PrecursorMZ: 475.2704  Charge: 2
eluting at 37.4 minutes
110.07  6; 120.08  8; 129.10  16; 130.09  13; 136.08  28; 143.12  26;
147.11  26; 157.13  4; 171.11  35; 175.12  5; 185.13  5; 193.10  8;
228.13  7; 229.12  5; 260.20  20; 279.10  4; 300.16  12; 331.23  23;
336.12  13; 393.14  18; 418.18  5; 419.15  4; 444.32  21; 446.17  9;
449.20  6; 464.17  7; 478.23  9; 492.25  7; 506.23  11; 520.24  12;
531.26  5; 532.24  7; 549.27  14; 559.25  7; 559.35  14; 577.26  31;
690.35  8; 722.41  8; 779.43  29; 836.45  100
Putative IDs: {"LGGYDLAIK": "very strong, 99%"}
Elemental formula: C44H72N10O13
Error: -1.9 ppm
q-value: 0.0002
Residues the ladder does not order: none
Identified fragments: 129.10 = y1-H2O, 130.09 = y1-NH3, 136.08 = imm. Y, 143.12 = a2, 147.11 = y1, 157.13 = int LA-CO, 171.11 = b2, 185.13 = int LA, 228.13 = b3, 229.12 = int DL, 260.20 = y2, 279.10 = int YD, 300.16 = int DLA, 331.23 = y3, 336.12 = int GYD, 393.14 = int GGYD, 444.32 = y4, 449.20 = int GYDL, 478.23 = a5, 506.23 = b5, 559.35 = y5, 690.35 = b7, 722.41 = y6, 779.43 = y7, 836.45 = y8

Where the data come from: Digestion: trypsin. How were the ions fragmented? By HCD.